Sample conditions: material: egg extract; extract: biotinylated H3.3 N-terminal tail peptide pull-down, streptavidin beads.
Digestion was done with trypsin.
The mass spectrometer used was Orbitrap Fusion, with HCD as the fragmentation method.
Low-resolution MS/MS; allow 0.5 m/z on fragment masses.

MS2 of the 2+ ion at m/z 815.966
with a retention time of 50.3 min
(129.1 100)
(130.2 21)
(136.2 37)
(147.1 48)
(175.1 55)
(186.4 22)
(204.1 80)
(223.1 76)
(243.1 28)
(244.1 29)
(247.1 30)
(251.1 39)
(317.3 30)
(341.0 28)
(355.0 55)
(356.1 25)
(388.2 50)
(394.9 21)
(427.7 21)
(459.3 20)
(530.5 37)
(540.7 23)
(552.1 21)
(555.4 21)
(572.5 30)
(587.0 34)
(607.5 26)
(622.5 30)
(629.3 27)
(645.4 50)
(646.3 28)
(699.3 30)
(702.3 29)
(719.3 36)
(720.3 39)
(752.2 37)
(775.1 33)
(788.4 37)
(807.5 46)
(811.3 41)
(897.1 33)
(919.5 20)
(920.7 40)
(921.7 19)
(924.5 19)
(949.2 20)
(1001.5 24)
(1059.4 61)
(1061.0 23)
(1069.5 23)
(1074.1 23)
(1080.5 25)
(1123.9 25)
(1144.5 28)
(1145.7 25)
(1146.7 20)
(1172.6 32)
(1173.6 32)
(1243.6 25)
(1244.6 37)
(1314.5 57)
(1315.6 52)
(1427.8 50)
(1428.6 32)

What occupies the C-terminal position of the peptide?
It is lysine (K).

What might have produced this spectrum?
VFLTRAEANGLAALGK
Probability: 0.99

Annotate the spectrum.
[(129.1, "y1-H2O"), (204.1, "y2"), (1059.4, "b10"), (1314.5, "b13"), (1315.6, "b13+i"), (388.2, "y4"), (1427.8, "b14"), (147.1, "y1"), (530.5, "b10^2"), (587.0, "b11^2"), (1172.6, "b11"), (1428.6, "b14+i"), (317.3, "y3"), (247.1, "b2"), (622.5, "b12^2"), (572.5, "y6"), (629.3, "y7"), (1243.6, "b12"), (555.4, "y6-NH3"), (459.3, "y5")]

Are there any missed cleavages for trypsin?
Missed cleavage count: 1; located after R5.

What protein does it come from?
Fructose-bisphosphate aldolase (aldoc.L, Q9PSX0), residues 327 to 342; number of other genes with the same peptide: 1.

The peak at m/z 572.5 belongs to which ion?
You are looking at y6 at m/z 572.5, which corresponds to the last 6 residues (LAALGK), charge 1+.